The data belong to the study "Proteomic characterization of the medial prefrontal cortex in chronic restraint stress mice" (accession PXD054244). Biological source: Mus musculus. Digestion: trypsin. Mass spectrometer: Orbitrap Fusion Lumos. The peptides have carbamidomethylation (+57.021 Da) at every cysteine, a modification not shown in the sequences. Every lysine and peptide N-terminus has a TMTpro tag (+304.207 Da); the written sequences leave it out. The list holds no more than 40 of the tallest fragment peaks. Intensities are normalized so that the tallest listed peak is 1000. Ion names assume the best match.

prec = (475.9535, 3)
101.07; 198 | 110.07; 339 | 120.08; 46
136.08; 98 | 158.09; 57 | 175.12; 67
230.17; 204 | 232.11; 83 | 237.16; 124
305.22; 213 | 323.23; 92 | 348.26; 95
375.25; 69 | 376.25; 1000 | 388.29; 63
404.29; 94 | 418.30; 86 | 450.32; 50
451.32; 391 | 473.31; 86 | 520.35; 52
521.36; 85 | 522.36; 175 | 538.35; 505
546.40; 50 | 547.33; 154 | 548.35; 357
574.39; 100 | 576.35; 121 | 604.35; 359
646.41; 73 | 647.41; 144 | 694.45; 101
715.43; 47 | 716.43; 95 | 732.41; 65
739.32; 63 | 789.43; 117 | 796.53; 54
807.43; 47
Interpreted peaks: y1 = 451.32; y2 = 538.35; y4 = 694.45; b1 = 376.25; b2 = 473.31; b3 = 604.35; b4 = 732.41; b5 = 789.43; y2-H2O = 520.35; a1 = 348.26; a3 = 576.35; immonium Q = 101.07; cleaved tag = 305.22
Top candidate: APMQGVSK
Est. probability: 0.99
Monoisotopic mass: 1424.8307 Da
Explained intensity: 53%
Bond coverage: 7 of 7
Protein: Cilia- and flagella-associated protein 418 (Cfap418, Q3UJP5)
Position in protein: 97-104
Protein's organism: Mus musculus